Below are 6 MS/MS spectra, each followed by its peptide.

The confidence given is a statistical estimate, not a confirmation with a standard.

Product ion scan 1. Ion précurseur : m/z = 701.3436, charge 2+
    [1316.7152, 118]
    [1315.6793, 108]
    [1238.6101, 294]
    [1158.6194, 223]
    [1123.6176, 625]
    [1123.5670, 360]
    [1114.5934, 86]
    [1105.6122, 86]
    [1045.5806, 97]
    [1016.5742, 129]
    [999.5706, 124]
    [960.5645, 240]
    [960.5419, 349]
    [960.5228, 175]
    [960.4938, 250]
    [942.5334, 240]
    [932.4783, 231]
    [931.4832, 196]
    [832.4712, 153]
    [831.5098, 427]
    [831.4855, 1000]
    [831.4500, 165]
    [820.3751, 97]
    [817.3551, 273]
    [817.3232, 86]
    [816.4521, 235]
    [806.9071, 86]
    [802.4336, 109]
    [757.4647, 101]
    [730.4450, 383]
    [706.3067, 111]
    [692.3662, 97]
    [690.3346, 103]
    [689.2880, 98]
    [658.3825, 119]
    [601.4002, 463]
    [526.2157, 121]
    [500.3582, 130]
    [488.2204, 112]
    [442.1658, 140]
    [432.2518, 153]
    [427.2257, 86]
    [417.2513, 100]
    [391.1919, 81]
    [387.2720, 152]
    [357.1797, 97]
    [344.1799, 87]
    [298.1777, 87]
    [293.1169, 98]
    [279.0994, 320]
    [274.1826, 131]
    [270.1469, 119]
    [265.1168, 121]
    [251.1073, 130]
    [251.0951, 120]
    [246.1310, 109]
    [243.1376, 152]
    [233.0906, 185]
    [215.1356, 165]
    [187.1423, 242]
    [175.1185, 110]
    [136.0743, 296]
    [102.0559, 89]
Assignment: YDYETETLIVR - 99%
From protein: Synaptotagmin-6 (SYT6, Q5T7P8)
Assigned peaks: 175.1185: y1; 274.1826: y2; 387.2720: y3; 500.3582: y4; 601.4002: y5; 730.4450: y6; 831.4855: y7; 960.5419: y8; 1123.6176: y9; 1238.6101: y10; 279.0994: b2; 442.1658: b3; 942.5334: y8-H2O; 251.1073: a2; 344.1799: int(ETL); 102.0559: immonium E; 136.0743: immonium Y

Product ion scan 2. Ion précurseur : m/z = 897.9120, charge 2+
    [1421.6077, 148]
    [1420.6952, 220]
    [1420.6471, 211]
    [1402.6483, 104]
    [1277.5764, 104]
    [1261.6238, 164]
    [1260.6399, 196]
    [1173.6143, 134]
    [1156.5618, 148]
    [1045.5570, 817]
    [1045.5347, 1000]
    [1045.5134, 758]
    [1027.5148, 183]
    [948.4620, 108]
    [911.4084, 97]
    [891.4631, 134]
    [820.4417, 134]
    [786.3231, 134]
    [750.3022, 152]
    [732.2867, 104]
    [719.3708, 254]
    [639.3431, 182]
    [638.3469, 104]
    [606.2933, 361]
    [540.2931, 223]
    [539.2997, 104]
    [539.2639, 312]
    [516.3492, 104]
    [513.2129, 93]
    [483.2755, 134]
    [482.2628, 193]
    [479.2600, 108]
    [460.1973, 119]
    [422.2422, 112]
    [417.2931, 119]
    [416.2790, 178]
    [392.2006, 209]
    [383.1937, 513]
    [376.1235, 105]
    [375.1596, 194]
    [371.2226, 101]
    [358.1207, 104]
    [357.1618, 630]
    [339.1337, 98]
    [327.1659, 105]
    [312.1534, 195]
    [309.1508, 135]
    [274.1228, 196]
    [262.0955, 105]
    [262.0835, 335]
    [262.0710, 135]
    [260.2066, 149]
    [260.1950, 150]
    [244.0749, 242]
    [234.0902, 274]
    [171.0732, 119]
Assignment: C[Carbamidomethyl]TLC[Carbamidomethyl]SQPGATIGC[Carbamidomethyl]EIK - 99%
From protein: PHD finger protein 6 (PHF6, Q8IWS0)
Assigned peaks: 260.1950: y2; 606.2933: y5; 719.3708: y6; 891.4631: y8; 1045.5347: y10; 1173.6143: y11; 1260.6399: y12; 1420.6471: y13; 262.0835: b2; 750.3022: b6; 371.2226: y3-H2O; 1027.5148: y10-H2O; 1156.5618: y11-NH3; 1402.6483: y13-H2O; 244.0749: b2-H2O; 357.1618: b3-H2O; 732.2867: b6-H2O; 234.0902: a2; 327.1659: int(PGAT)

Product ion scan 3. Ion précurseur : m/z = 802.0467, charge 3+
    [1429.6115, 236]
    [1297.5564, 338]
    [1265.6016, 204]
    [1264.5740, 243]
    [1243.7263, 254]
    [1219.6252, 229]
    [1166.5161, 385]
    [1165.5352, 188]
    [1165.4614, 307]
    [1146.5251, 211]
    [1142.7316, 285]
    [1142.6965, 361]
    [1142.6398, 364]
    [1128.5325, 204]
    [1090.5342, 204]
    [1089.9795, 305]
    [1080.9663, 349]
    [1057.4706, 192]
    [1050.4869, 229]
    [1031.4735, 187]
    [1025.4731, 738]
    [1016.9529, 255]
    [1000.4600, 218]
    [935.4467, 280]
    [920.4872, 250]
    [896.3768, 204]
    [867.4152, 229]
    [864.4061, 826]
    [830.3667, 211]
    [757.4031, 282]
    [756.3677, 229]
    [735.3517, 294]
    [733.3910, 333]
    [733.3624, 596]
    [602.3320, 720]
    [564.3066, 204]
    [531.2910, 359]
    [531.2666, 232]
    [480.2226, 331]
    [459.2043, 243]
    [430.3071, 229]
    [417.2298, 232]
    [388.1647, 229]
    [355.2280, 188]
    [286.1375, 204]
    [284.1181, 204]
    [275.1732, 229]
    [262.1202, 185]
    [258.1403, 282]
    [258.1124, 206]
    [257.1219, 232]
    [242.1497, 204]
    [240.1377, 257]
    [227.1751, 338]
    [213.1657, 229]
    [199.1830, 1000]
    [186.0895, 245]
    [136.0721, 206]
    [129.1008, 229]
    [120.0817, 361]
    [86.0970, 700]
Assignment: ILQEYVEHQVDDAMMANAAQK - 99%
From protein: Asparagine synthetase [glutamine-hydrolyzing] (ASNS, P08243)
Assigned peaks: 275.1732: y2; 531.2910: y5; 602.3320: y6; 733.3624: y7; 864.4061: y8; 935.4467: y9; 1050.4869: y10; 1264.5740: y12; 1025.4731: y18++; 227.1751: b2; 355.2280: b3; 735.3517: b12++; 258.1403: y2-NH3; 1016.9529: y18-NH3++; 1080.9663: y19-NH3++; 199.1830: a2; 186.0895: int(AN); 242.1497: int(LQ); 388.1647: int(MANA); 480.2226: int(HQVD); 86.0970: immonium L/I

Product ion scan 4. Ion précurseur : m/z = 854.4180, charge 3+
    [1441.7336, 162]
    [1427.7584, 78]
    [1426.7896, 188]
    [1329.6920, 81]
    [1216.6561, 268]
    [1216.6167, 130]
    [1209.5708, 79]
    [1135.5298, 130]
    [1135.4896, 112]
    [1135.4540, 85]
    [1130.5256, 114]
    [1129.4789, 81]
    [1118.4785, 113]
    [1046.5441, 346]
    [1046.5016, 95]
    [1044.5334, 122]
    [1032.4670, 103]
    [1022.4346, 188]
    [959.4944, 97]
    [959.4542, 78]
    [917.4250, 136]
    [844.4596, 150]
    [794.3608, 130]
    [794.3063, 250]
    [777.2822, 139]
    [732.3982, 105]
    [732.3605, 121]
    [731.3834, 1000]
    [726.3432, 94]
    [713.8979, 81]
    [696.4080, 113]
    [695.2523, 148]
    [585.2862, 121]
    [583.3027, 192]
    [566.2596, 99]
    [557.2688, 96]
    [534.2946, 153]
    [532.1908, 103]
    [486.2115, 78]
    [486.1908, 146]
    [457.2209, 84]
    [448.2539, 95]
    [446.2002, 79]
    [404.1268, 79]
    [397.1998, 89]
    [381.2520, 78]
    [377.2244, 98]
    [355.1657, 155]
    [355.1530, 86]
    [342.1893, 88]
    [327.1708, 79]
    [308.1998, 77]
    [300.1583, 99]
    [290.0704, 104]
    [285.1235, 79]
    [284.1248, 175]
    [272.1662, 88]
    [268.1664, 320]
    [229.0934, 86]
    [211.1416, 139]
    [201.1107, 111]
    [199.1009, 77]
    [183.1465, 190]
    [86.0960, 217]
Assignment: VYC[Carbamidomethyl]ENQPMLPIGLSDIPGEAMVK - 90%
From protein: Casein kinase II subunit beta (CSNK2B, P67870)
Assigned peaks: 377.2244: y3; 448.2539: y4; 731.3834: y7; 844.4596: y8; 959.4944: y9; 1046.5016: y10; 1216.6167: y12; 1329.6920: y13; 1426.7896: y14; 713.8979: y14++; 794.3063: b6; 1135.4896: b9; 777.2822: b6-NH3; 1118.4785: b9-NH3; 268.1664: int(PIG); 284.1248: int(PGE); 381.2520: int(LPIG); 86.0960: immonium L/I

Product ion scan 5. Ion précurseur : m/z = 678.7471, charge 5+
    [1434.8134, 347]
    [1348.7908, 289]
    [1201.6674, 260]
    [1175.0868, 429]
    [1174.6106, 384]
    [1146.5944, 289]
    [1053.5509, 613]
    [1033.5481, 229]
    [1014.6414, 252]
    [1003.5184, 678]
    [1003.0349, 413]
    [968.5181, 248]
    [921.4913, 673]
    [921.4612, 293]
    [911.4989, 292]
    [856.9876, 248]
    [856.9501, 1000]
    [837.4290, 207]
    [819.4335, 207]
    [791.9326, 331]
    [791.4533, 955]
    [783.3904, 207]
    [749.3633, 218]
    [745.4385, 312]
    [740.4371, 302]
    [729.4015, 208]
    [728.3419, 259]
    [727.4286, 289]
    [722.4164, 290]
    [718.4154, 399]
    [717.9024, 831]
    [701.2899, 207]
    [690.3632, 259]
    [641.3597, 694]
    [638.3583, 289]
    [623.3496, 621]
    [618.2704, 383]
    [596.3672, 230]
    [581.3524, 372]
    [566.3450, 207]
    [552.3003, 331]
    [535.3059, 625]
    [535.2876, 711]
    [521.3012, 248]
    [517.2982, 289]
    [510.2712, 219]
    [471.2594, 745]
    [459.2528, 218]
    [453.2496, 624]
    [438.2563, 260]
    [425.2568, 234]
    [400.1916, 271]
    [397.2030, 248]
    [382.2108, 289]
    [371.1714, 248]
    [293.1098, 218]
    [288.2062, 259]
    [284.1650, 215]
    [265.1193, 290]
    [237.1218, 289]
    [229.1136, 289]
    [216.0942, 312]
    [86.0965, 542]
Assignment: AAGGTLLGVSSQGGQTYEMFSWFLRPLPGPHK - 90%
From protein: Cytochrome P450 2S1 (CYP2S1, Q96SQ9)
Assigned peaks: 438.2563: y4; 535.3059: y5; 745.4385: y7; 1014.6414: y9; 581.3524: y10++; 1434.8134: y12; 717.9024: y12++; 791.4533: y13++; 856.9501: y14++; 921.4913: y15++; 1003.0349: y16++; 1053.5509: y17++; 1174.6106: y20++; 783.3904: y20+++; 471.2594: b6; 641.3597: b8; 740.4371: b9; 453.2496: b6-H2O; 566.3450: b7-H2O; 623.3496: b8-H2O; 722.4164: b9-H2O; 265.1193: int(TY); 371.1714: int(QGGQ); 86.0965: immonium L/I

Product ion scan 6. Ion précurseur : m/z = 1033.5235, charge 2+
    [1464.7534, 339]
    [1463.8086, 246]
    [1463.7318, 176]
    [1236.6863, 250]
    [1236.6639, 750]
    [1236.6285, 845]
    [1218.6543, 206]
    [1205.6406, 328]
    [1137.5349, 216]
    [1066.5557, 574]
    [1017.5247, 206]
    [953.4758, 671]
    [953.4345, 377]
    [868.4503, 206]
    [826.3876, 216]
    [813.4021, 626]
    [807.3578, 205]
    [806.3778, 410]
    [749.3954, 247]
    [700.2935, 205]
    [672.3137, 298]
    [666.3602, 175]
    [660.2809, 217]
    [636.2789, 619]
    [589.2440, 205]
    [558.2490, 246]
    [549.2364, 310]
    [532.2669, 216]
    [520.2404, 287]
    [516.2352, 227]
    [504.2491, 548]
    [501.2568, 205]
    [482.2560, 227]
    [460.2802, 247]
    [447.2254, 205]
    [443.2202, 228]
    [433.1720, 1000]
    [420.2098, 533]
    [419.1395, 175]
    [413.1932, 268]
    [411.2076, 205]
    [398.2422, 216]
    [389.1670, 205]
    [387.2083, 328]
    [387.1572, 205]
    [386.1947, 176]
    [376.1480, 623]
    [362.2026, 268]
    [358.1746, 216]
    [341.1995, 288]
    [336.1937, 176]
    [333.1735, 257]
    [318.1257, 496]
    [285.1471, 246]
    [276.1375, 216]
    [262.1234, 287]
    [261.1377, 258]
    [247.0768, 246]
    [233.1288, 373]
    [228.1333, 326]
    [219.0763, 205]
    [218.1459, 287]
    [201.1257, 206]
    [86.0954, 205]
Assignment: GPYDVANLGLLFGLSESDAK - 90%
From protein: Ribonuclease P protein subunit p30 (RPP30, P78346)
Assigned peaks: 218.1459: y2; 333.1735: y3; 420.2098: y4; 636.2789: y6; 806.3778: y8; 953.4758: y9; 1066.5557: y10; 1236.6639: y12; 433.1720: b4; 201.1257: y2-NH3; 1218.6543: y12-H2O; 666.3602: y13-H2O++; 700.2935: b7-NH3; 376.1480: int(PYD); 398.2422: int(VANL); 419.1395: int(SESD); 86.0954: immonium L/I

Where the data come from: Sample species: Homo sapiens. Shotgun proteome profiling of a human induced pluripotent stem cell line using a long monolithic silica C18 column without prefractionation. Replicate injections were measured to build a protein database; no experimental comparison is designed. Proteins were digested with trypsin. Instrument used: TripleTOF 5600.